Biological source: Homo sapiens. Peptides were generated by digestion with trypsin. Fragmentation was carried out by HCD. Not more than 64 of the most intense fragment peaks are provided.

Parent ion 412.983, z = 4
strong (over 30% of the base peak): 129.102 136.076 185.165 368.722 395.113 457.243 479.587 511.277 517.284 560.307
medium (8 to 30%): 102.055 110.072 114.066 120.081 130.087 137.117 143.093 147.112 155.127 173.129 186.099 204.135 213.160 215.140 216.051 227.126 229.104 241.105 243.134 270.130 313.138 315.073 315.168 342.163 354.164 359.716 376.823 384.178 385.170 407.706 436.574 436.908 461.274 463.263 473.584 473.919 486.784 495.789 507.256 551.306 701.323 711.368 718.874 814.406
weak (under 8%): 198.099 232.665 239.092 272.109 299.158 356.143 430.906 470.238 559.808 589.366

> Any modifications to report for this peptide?
No, none to report.

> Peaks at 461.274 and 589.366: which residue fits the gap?
They sit 128.092 apart, and that matches lysine (K) (residue mass 128.095).

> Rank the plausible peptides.
VLEKRGDDFKKEGK (confidence 99%)

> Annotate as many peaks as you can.
102.055 imm(E); 120.081 imm(F); 129.102 y1-H2O; 130.087 y1-NH3; 147.112 y1; 185.165 a2; 204.135 y2; 213.160 b2; 315.168 y3-H2O; 359.716 y6-H2O 2+; 368.722 y6 2+; 436.574 y11 3+; 436.908 y11 3+ iso1; 457.243 b8 2+; 461.274 y4; 479.587 y12 3+; 517.284 y13 3+; 589.366 y5; 718.874 y12 2+

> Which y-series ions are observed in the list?
y1, y2, y4, y5, y6, y11, y12 and y13.

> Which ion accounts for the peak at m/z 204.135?
The peak at m/z 204.135 comes from y2, that is, the last 2 residues (GK), charge 1+.